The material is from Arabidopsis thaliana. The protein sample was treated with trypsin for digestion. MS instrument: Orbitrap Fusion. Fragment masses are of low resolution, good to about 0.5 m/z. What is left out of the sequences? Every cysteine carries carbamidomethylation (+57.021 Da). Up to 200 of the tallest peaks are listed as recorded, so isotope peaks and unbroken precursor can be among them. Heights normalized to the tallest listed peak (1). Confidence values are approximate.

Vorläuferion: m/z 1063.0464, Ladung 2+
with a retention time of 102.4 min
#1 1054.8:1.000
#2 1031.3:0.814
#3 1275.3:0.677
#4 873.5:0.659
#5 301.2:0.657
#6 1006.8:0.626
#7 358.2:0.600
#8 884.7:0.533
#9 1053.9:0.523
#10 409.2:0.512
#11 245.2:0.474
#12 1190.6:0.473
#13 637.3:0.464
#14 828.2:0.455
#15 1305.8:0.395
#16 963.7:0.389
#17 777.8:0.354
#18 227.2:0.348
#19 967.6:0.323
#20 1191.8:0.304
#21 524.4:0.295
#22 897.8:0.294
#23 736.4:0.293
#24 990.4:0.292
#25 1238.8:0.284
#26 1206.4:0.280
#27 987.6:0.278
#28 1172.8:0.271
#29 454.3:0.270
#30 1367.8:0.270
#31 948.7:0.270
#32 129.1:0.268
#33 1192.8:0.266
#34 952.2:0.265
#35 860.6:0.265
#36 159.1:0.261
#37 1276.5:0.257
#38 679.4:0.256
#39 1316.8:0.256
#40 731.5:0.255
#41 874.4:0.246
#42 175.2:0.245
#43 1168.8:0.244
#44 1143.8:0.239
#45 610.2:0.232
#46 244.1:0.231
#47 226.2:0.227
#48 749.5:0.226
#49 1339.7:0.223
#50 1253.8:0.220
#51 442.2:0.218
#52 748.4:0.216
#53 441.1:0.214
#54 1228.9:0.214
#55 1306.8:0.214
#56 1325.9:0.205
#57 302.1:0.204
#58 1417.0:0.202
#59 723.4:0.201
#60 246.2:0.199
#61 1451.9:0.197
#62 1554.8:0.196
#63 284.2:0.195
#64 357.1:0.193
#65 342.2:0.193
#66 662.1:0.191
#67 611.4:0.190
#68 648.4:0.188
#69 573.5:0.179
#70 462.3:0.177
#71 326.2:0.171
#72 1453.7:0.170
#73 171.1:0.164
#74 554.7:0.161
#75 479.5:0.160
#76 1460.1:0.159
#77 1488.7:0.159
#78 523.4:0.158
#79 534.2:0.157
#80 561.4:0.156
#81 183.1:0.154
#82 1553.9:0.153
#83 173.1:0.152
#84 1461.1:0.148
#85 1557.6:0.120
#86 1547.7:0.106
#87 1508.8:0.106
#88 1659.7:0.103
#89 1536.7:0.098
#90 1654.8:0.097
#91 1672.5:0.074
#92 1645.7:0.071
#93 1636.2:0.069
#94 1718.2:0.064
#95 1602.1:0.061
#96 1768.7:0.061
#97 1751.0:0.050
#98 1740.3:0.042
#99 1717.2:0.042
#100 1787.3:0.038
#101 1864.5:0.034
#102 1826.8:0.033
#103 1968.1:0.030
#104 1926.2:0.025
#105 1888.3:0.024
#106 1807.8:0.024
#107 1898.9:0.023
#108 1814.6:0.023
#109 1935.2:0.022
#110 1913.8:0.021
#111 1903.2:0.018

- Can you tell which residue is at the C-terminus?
  The residue is arginine (R).

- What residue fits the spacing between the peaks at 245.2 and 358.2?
  The gap comes to 113.0. The residue that fits is leucine or isoleucine (L/I), residue mass 113.1.

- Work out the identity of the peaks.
  175.2: y1, 409.2: y3, 524.4: y4, 637.3: y5, 736.4: y6, 873.5: y7, 1190.6: y10, 1305.8: y11, 1553.9: y13, 777.8: y13(2+), 1654.8: y14, 828.2: y14(2+), 884.7: y15(2+), 1006.8: y17(2+), 245.2: b2, 358.2: b3, 1488.7: b13, 1536.7: y13-17, 227.2: b2-18, 454.3: b4-17, 1053.9: p-18(2+), 874.4: y7 13C, 1306.8: y11 13C

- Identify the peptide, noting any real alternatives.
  {"LMLLTTM(ox)DGFIHVLDSFR": 0.99}

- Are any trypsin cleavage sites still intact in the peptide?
  There are none.